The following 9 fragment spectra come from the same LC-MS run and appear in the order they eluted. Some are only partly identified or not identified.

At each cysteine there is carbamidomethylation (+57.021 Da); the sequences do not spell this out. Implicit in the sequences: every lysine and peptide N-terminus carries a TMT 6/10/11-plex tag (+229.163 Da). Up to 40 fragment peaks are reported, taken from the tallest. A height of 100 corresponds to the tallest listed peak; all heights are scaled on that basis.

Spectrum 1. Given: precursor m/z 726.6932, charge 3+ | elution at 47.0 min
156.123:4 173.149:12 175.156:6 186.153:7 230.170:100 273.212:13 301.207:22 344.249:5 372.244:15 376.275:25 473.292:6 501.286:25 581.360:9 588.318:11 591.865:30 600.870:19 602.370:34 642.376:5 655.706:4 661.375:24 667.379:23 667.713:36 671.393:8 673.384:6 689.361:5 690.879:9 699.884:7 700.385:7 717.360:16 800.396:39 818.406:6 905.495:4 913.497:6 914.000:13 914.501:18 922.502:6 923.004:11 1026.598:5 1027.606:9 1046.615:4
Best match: AAESET(ph)PGKS(ph)PEK
Confidence in the match: 0.99
Precursor error: -2.3 ppm; Intensity explained: 58%; Bond coverage: 7 of 12; Source protein: Ribosomal L1 domain-containing protein 1 (RSL1D1, O76021)
Identified fragments: [(230.170, "cleaved tag"), (800.396, "b6-H3PO4"), (602.370, "y3"), (591.865, "y7-H3PO4++"), (501.286, "b3"), (376.275, "y1"), (301.207, "b1"), (717.360, "b5"), (372.244, "b2"), (273.212, "a1"), (588.318, "b4"), (671.393, "y4-H3PO4"), (473.292, "a3"), (344.249, "a2"), (689.361, "a5")]

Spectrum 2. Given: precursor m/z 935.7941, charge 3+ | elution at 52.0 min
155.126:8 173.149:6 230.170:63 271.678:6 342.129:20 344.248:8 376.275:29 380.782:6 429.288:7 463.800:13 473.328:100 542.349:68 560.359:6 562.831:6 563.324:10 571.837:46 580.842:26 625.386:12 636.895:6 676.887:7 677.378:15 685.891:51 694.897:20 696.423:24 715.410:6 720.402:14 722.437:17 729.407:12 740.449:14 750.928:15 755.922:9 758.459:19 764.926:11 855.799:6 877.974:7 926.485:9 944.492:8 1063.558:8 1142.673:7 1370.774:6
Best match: RKNS(ph)TDLDSAPEDPTS(ph)PK
Confidence in the match: 0.70
Other candidates: RKNS(ph)TDLDSAPEDPT(ph)SPK (0.25)
Source protein: Protein capicua homolog (CIC, Q96RK0)
Identified fragments (first sequence): [(473.328, "y2"), (542.349, "y3-H3PO4"), (230.170, "cleaved tag"), (685.891, "b8-H3PO4++"), (571.837, "b6-H3PO4++"), (376.275, "y1"), (342.129, "PED internal"), (677.378, "b7++"), (740.449, "y5-H3PO4"), (463.800, "b4-H3PO4++"), (729.407, "b9-H3PO4++"), (764.926, "b10-H3PO4++"), (877.974, "b12-H3PO4++"), (429.288, "b3++"), (1142.673, "b6-H3PO4"), (271.678, "y3-H3PO4++"), (1370.774, "b8-H3PO4")]

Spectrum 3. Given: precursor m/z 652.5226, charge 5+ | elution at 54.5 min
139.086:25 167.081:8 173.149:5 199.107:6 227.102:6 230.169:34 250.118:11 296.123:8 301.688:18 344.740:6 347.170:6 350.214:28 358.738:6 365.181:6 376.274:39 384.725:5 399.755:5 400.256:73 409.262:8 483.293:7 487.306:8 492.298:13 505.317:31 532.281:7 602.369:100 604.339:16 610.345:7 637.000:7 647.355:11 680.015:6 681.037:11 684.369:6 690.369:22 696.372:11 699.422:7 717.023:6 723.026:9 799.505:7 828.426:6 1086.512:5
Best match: EKT(ph)PSPKEEDEEPES(ph)PPEK
Confidence in the match: 0.55
Other candidates: EKTPS(ph)PKEEDEEPES(ph)PPEK (0.30); EKT(ph)PS(ph)PKEEDEEPESPPEK (0.15)
Source protein: Nuclear ubiquitous casein and cyclin-dependent kinase substrate 1 (NUCKS1, Q9H1E3)
Identified fragments (first sequence): [(602.369, "y3"), (400.256, "b3-H3PO4++"), (376.274, "y1"), (230.169, "cleaved tag"), (505.317, "y2"), (350.214, "y4++"), (301.688, "y3++"), (492.298, "b5-H3PO4++"), (723.026, "b12+++"), (487.306, "y2-H2O"), (699.422, "y4"), (799.505, "b3-H3PO4"), (532.281, "b5-H2O++"), (637.000, "b10+++"), (828.426, "PKEED internal"), (227.102, "EP internal"), (680.015, "b11+++"), (199.107, "EP-CO internal"), (358.738, "b2++"), (384.725, "y5-H3PO4++")]

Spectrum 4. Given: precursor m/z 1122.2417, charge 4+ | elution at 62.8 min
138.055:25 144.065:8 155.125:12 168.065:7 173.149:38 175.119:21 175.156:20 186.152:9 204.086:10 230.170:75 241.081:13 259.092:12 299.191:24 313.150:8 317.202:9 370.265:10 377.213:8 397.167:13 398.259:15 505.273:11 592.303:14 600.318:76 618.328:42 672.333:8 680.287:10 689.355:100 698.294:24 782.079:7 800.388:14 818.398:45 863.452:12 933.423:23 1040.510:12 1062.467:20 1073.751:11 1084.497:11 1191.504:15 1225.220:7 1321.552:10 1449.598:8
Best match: S(ph)VSDPVEDKKEQES(ph)DEEEEEEEEDEPSGATTR
Confidence in the match: 0.80
Other candidates: SVS(ph)DPVEDKKEQES(ph)DEEEEEEEEDEPSGATTR (0.10)
Source protein: Biorientation of chromosomes in cell division protein 1-like 1 (BOD1L1, Q8NFC6)
Identified fragments (first sequence): [(689.355, "y7"), (600.318, "b4-H3PO4"), (230.170, "cleaved tag"), (818.398, "y8"), (698.294, "b4"), (933.423, "y9"), (175.119, "y1"), (1062.467, "y10"), (398.259, "b2-H3PO4"), (1191.504, "y11"), (800.388, "y8-H2O"), (592.303, "y6"), (241.081, "EE-H2O internal"), (397.167, "b1"), (1040.510, "b8-H3PO4"), (259.092, "EE internal"), (505.273, "y5"), (680.287, "b4-H2O"), (313.150, "PSGA internal"), (377.213, "y3"), (1449.598, "y13"), (672.333, "y7-NH3")]

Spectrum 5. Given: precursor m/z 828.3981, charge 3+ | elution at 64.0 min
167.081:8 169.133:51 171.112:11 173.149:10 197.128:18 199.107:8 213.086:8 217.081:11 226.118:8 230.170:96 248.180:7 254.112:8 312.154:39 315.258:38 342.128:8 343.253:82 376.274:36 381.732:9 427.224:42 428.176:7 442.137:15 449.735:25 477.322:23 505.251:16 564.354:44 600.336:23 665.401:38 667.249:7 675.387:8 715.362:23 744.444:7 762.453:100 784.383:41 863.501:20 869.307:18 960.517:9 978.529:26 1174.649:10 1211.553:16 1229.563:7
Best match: IPCDS(ph)PQSDPVDTPTSTK
Confidence in the match: 0.99
Precursor error: +0.8 ppm; Intensity explained: 82%; Bond coverage: 11 of 17; Source protein: Proliferation marker protein Ki-67 (MKI67, P46013)
Identified fragments: [(762.453, "y5"), (230.170, "cleaved tag"), (343.253, "b1"), (169.133, "PV-CO internal"), (564.354, "y3"), (784.383, "b5-H3PO4"), (312.154, "DPV internal"), (315.258, "a1"), (665.401, "y4"), (376.274, "y1"), (978.529, "y7"), (715.362, "b4"), (600.336, "b3"), (477.322, "y2"), (863.501, "y6"), (197.128, "PV internal"), (1211.553, "b9-H3PO4"), (171.112, "TP-CO internal"), (217.081, "DT internal"), (1174.649, "y9"), (960.517, "y7-H2O"), (381.732, "y5++"), (226.118, "PQ internal"), (213.086, "DP internal"), (199.107, "TP internal"), (428.176, "PQSD internal"), (744.444, "y5-H2O")]

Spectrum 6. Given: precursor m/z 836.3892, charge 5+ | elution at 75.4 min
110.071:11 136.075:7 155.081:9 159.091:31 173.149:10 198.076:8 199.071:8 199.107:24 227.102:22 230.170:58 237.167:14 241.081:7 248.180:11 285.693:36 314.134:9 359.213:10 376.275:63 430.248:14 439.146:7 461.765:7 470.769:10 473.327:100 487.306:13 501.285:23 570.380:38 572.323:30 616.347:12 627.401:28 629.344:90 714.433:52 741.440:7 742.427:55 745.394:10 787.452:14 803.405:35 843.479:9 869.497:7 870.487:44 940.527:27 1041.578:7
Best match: EAAAGIQWS(ph)EEETEDEEEEKEVT(ph)PESGPPK
Confidence in the match: 0.35
Other candidates: EAAAGIQWS(ph)EEET(ph)EDEEEEKEVTPESGPPK (0.35); EAAAGIQWSEEET(ph)EDEEEEKEVT(ph)PESGPPK (0.20)
Source protein: 28S rRNA (cytosine(4447)-C(5))-methyltransferase (NOP2, P46087)
Identified fragments (first sequence): [(473.327, "y2"), (629.344, "b5"), (376.275, "y1"), (230.170, "cleaved tag"), (742.427, "b6"), (714.433, "y5"), (870.487, "b7"), (570.380, "y3"), (285.693, "y3++"), (159.091, "immonium W"), (572.323, "b4"), (627.401, "y4"), (940.527, "y7"), (199.107, "PE-CO internal"), (501.285, "b3"), (227.102, "PE internal"), (237.167, "y2++"), (430.248, "b2"), (487.306, "EK internal"), (616.347, "EEK internal"), (745.394, "EEEK internal"), (470.769, "y7++"), (359.213, "b1"), (843.479, "y6"), (314.134, "PES internal"), (155.081, "GP internal"), (461.765, "y7-H2O++"), (869.497, "y12-H3PO4++")]

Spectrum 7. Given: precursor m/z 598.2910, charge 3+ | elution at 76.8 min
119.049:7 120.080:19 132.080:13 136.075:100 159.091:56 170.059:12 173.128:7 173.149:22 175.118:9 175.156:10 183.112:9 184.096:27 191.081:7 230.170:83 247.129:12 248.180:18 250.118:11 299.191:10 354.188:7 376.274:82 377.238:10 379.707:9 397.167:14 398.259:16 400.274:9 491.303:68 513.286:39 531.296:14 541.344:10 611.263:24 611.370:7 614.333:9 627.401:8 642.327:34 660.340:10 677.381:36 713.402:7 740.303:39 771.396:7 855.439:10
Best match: S(ph)VDEVNYWDK
Confidence in the match: 0.99
Precursor error: +1.4 ppm; Intensity explained: 67%; Bond coverage: 6 of 9; Source protein: 2-oxoisovalerate dehydrogenase subunit alpha, mitochondrial (BCKDHA, P12694)
Identified fragments: [(136.075, "immonium Y"), (230.170, "cleaved tag"), (376.274, "y1"), (491.303, "y2"), (159.091, "immonium W"), (740.303, "b4"), (513.286, "b3-H3PO4"), (677.381, "y3"), (642.327, "b4-H3PO4"), (611.263, "b3"), (398.259, "b2-H3PO4"), (397.167, "b1"), (855.439, "b6-H3PO4")]

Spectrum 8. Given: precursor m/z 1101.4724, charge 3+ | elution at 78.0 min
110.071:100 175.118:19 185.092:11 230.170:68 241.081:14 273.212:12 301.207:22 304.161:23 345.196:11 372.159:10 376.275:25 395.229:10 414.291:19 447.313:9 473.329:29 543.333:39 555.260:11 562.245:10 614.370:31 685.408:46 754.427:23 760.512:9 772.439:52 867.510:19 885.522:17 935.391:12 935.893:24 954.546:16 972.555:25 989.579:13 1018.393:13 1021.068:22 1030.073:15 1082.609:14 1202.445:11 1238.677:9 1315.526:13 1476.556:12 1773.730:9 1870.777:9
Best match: ALEAASLSQHPPS(ph)LCISDS(ph)EEEEEER
Confidence in the match: 0.40
Other candidates: ALEAASLSQHPPSLCIS(ph)DS(ph)EEEEEER (0.35); ALEAASLS(ph)QHPPSLCISDS(ph)EEEEEER (0.10)
Source protein: Ribosomal RNA-processing protein 8 (RRP8, O43159)
Identified fragments (first sequence): [(110.071, "immonium H"), (230.170, "cleaved tag"), (772.439, "b6"), (685.408, "b5"), (543.333, "b3"), (614.370, "b4"), (972.555, "b8"), (304.161, "y2"), (754.427, "b6-H2O"), (301.207, "b1"), (414.291, "b2"), (867.510, "b7-H2O"), (175.118, "y1"), (885.522, "b7"), (954.546, "b8-H2O"), (1082.609, "b9-H2O"), (1018.393, "y8-H3PO4"), (273.212, "a1"), (562.245, "y4")]

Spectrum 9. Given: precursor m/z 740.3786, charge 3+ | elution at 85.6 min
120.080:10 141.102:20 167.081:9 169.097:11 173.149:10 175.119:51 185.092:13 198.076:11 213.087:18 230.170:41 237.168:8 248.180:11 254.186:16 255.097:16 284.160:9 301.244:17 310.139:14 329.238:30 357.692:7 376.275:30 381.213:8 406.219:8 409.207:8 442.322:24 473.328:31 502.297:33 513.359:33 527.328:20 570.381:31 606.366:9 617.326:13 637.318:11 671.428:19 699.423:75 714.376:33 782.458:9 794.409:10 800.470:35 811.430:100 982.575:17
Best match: VLAGETLS(ph)VNDPPDVLDR
Confidence in the match: 0.98
Precursor error: +2.4 ppm; Intensity explained: 74%; Bond coverage: 11 of 17; Source protein: Interleukin enhancer-binding factor 3 (ILF3, Q12906)
Identified fragments: [(811.430, "y7"), (699.423, "b5"), (175.119, "y1"), (230.170, "cleaved tag"), (800.470, "b6"), (714.376, "y6"), (502.297, "y4"), (513.359, "b3"), (570.381, "b4"), (329.238, "b1"), (442.322, "b2"), (671.428, "a5"), (213.087, "DP internal"), (301.244, "a1"), (982.575, "b8-H3PO4"), (310.139, "DPP internal"), (617.326, "y5"), (185.092, "DP-CO internal"), (637.318, "PPDVLD internal"), (794.409, "y7-NH3"), (782.458, "b6-H2O"), (409.207, "PPDV internal"), (406.219, "y7++"), (357.692, "y6++")]

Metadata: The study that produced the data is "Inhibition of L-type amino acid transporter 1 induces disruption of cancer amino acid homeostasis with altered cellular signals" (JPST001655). Source species: Homo sapiens. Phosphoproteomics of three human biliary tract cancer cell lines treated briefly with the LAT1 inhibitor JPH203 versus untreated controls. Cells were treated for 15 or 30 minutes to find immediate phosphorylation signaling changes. Proteins were proteolysed with trypsin. The spectra were recorded on Q Exactive.